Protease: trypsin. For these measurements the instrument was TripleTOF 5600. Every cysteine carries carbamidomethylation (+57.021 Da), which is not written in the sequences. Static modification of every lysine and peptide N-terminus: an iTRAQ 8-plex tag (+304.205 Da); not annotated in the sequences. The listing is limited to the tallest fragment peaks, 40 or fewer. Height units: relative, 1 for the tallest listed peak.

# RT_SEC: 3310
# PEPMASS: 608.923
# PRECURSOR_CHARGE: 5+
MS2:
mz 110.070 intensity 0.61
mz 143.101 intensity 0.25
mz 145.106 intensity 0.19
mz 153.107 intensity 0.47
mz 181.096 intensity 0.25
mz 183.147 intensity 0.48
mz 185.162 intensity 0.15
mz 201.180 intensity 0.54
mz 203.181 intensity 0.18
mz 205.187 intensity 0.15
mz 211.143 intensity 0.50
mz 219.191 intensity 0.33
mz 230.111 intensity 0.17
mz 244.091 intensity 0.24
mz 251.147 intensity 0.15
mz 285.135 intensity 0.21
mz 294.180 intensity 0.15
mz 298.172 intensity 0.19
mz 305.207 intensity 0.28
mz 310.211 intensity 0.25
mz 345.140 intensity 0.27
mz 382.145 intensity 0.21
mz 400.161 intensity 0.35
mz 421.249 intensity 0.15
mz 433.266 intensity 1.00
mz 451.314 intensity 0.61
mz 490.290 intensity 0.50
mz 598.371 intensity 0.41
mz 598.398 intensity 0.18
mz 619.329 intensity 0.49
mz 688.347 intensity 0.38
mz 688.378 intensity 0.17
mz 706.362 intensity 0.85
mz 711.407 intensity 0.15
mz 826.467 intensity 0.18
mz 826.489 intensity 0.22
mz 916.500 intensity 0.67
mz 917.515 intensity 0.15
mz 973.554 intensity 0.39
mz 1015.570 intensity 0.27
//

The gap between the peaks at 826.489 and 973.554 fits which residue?
With a residue mass of 147.068, phenylalanine (F) matches the gap of 147.065.

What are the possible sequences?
{"QGESPLVLTQDFPTLHFDIFK": "99%"}

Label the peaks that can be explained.
110.070 immonium H, 183.147 internal PL-CO, 211.143 internal PL, 230.111 internal TQ, 244.091 internal QD, 251.147 internal LH, 285.135 internal HF, 298.172 internal SPL, 305.207 intact tag, 310.211 internal PLV, 345.140 internal TQD, 400.161 internal HFD, 433.266 b1, 451.314 y1, 490.290 b2, 598.371 y2, 619.329 b3, 688.347 b4-H2O, 706.362 b4, 711.407 y9^2, 826.489 y4, 916.500 b6, 917.515 b6+i, 973.554 y5, 1015.570 b7

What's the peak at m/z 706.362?
The m/z 706.362 peak is b4, meaning the first 4 residues (QGES), charge 1+.

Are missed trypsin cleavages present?
It has none.

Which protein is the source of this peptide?
Uncharacterized protein (Ahy_A05g023777, A0A445D4P0), residues 184 to 204.

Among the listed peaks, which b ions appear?
b1, b2, b3, b4, b6 and b7.